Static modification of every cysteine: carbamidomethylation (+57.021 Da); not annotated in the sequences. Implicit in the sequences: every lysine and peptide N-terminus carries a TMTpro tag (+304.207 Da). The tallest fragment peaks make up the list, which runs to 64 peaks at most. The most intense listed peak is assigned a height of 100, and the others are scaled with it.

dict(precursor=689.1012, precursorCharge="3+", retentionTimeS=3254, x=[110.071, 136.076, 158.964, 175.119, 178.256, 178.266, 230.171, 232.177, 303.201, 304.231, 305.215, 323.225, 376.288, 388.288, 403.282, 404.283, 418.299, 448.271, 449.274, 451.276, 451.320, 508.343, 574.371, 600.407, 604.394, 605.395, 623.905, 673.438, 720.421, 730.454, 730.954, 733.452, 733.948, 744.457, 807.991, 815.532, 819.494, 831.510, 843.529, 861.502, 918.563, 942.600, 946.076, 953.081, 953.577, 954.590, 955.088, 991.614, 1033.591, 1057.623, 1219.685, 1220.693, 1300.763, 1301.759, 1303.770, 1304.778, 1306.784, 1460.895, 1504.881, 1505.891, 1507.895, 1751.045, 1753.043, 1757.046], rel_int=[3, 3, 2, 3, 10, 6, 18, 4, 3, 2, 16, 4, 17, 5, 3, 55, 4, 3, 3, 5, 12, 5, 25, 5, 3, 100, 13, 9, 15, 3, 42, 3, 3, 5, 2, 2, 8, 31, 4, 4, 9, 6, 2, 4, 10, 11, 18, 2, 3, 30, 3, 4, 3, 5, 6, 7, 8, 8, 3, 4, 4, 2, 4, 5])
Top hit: VPVKDVVDPGK (confidence 99%)
Chemical formula: C76[13C]21H164N16[15N]6O25 | Calculated monoisotopic mass: 2064.2765 Da | Mass error: +2.6 ppm | Intensity explained: 64% | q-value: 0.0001 | Protein: Filamin-C (Flnc, Q8VHX6) | Taxon: Mus musculus | Precursor neutral mass: 2064.282 Da | Order taken from the database: P2-V3
Peak identities: 451.320 is y1, 508.343 is y2, 605.395 is y3, 303.201 is y3++, 720.421 is y4, 819.494 is y5, 918.563 is y6, 1033.591 is y7, 733.452 is y8++, 831.510 is y10++, 404.283 is b1, 600.407 is b3, 574.371 is b5++, 623.905 is b6++, 673.438 is b7++, 1460.895 is b8, 730.954 is b8++, 807.991 is b10++, 376.288 is a1, 744.457 is int(PVKD), 843.529 is int(PVKDV), 942.600 is int(PVKDVV), 305.215 is tag ion, 733.948 is y8++ M+1

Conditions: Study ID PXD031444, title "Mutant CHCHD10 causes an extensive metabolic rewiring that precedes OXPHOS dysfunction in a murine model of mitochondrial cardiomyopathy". Taxonomy: Mus musculus. Sample conditions: material: heart. The digestion used trypsin. Spectra from Orbitrap Fusion Lumos, fragmentation method HCD.